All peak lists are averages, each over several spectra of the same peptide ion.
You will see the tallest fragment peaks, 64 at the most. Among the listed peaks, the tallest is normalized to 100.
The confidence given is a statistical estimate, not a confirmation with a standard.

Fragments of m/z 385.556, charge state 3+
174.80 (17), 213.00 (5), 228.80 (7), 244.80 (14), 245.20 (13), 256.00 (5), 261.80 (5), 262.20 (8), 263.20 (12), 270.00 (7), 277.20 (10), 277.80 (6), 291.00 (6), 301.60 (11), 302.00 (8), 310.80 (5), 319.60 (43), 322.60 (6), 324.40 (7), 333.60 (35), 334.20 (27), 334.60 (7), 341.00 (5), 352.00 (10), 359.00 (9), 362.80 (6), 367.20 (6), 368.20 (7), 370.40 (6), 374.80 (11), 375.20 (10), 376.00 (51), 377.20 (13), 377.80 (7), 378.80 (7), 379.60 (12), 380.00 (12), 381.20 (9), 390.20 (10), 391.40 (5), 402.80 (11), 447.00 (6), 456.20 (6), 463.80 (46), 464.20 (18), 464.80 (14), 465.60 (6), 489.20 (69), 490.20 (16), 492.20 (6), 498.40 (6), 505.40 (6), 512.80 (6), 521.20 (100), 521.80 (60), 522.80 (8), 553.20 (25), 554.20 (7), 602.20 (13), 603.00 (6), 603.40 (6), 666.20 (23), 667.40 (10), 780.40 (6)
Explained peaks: 262.20 y2, 376.00 y3, 489.20 y4, 245.20 y4^2+, 602.20 y5, 301.60 y5^2+, 463.80 y8^2+, 521.20 y9^2+, 553.20 b5, 277.20 b5^2+, 666.20 b6, 333.60 b6^2+, 390.20 b7^2+, 359.00 y3-NH3, 379.60 precursor-H2O^3+, 490.20 y4 isotope, 554.20 b5 isotope
Plausible peptides:
1. LDRPALINDK	99%
PTMs: none
Formula: C50H87N15O16
Monoisotopic mass: 1153.6455 Da
Bonds covered: 6 of 9

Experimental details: Species: Danio rerio. Tandem mass spectra were obtained by CID. MS2 resolution: low (0.5 m/z tolerance).